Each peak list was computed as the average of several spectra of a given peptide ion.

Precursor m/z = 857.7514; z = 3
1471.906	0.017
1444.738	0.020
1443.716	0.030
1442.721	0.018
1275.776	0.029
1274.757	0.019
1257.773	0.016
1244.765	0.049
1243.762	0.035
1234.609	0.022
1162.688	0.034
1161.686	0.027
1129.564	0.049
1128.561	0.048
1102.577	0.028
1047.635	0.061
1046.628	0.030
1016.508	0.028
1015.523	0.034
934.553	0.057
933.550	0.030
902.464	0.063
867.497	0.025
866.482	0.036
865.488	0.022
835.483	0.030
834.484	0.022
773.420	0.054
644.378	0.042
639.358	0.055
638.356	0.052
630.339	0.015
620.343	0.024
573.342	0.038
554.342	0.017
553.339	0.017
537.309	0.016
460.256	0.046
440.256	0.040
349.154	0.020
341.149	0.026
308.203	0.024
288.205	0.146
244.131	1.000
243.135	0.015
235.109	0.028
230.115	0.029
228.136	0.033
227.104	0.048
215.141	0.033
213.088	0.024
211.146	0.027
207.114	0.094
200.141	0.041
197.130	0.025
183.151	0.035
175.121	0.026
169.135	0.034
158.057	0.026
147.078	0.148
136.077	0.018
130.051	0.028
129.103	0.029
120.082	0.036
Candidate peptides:
- SFN[+0.9840]LDLMHGLPDQSLEEALGDLR (95%)
Modifications: deamidation on N3
Formula: C111H175N29O39S
Calculated monoisotopic mass: 2570.2323 Da
Bond coverage: 10 of 22
From protein: Heme chaperone HemW (hemW, P52062)
Protein's organism: Escherichia coli
Peak labels: imm F 120.082 | y1 175.121 | a2 207.114 | b2 235.109 | y2 288.205 | PDQ internal 341.149 | y4 460.256 | y5 573.342 | y6 644.378 | y7 773.420 | y8 902.464 | y10 1102.577 | y13 1442.721 | y13 M+1 1443.716 | y13 M+2 1444.738

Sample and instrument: Sample origin: Escherichia coli. Which fragmentation method? HCD.